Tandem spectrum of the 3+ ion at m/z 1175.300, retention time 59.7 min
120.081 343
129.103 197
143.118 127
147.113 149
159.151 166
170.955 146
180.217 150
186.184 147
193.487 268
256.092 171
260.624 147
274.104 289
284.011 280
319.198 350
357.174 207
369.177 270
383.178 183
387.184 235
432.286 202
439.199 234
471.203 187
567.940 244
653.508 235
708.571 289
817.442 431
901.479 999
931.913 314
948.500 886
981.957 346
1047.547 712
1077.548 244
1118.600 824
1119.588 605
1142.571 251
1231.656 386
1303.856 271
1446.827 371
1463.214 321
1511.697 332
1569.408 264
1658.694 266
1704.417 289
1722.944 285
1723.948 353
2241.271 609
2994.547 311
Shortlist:
  ITSVVPSHQATVLLFEPSN[Deamidated]GTLLAVMDGNVITAK - 90%
PTMs: deamidation on N19
Chemical formula: C157H259N39O50S
Calculated monoisotopic mass: 3522.8644 Da
Bonds covered: 10 of 33
Observed mass: 3522.878 Da
Stretches of unproven order: I1-L14, F15-E16, P17-L22, D27-V30, T32-A33
Peak labels:
- imm(F), 120.081
- y1-H2O, 129.103
- y1, 147.113
- internal N[Deamidated]GT-H2O, 256.092
- internal N[Deamidated]GT, 274.104
- y3, 319.198
- y4, 432.286
- y8, 817.442
- y18++, 901.479
- y9, 948.500
- y10, 1047.547
- y11, 1118.600
- y12, 1231.656
- b14, 1446.827
- b16, 1722.944
- b16 isotope, 1723.948

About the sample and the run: The sample material stems from Homo sapiens. Precursors were fragmented using HCD.